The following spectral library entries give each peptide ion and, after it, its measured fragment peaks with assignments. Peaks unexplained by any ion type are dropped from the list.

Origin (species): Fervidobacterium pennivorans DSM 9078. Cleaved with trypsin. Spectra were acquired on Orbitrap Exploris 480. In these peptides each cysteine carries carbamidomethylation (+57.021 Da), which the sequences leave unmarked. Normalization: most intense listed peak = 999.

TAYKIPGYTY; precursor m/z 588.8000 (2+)
[
> {136.076, 999} imm. Y
> {145.097, 682} a2
> {155.081, 122} b2-H2O
> {173.092, 380} b2
> {182.081, 653} y1
> {265.117, 131} y2-H2O
> {283.128, 350} y2
> {292.165, 173} int YK
> {318.145, 184} b3-H2O
> {419.192, 151} int PGYT
> {464.249, 68} b4
> {559.324, 151} b5-H2O
> {577.333, 205} b5
> {582.255, 133} y5-H2O
> {600.267, 340} y5
> {731.413, 75} b7
> {823.433, 70} y7-H2O
> {894.477, 127} b8
]
Estimated probability: 99%

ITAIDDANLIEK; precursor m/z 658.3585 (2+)
[
> {129.102, 704} y1-H2O
> {130.086, 196} y1-NH3
> {145.097, 185} int TA-CO
> {147.113, 324} y1
> {157.133, 375} int AI-CO
> {173.092, 263} int TA
> {185.128, 149} int AI
> {187.144, 836} a2
> {197.128, 972} b2-H2O
> {215.139, 443} b2
> {268.166, 719} b3-H2O
> {276.155, 155} y2
> {286.177, 201} b3
> {389.240, 206} y3
> {616.363, 169} y5
> {687.401, 210} y6
> {802.426, 252} y7
> {917.454, 999} y8
> {1030.541, 547} y9
> {1101.578, 802} y10
> {1202.632, 246} y11
]
Estimated probability: 99%

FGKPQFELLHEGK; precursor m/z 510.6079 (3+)
[
> {120.081, 999} imm. F
> {129.102, 627} y1-H2O
> {130.086, 79} y1-NH3
> {147.113, 133} y1
> {186.124, 176} y2-H2O
> {204.134, 84} y2
> {315.166, 67} y3-H2O
> {333.177, 75} y3
> {470.235, 159} y4
> {583.318, 97} y5
> {691.875, 55} y12 2+
> {696.404, 89} y6
> {825.445, 56} y7
> {834.411, 47} b7
> {972.513, 125} y8
> {1197.617, 46} y10
]
Estimated probability: 99%

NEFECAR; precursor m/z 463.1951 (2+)
[
> {120.080, 355} imm. F
> {133.043, 144} imm. C(cam)
> {175.119, 999} y1
> {216.098, 311} a2
> {406.188, 301} y3
> {517.220, 123} y4-H2O
> {535.230, 383} y4
> {682.296, 629} y5
]
Estimated probability: 98%